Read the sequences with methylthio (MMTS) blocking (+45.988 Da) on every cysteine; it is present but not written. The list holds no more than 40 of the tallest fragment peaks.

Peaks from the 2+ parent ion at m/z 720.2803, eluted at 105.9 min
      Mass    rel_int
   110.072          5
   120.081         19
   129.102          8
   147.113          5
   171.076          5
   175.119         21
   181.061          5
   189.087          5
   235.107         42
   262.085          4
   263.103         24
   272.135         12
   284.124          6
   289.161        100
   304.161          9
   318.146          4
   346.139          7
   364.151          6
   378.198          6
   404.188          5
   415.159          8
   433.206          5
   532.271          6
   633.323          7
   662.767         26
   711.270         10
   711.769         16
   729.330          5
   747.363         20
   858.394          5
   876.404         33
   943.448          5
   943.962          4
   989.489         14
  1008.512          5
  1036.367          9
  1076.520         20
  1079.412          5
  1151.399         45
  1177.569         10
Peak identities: none
Candidate: no confident match

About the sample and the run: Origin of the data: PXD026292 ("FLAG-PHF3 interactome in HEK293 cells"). Material from Homo sapiens was analysed. Experimental condition: strain: HEK293T; material: cells (anti-FLAG immunoprecipitate); time: 48 h after transfection; extract: glycine eluate, trypsin digest. Protease for the digest: trypsin. Tandem mass spectra were obtained on Q Exactive by means of HCD fragmentation.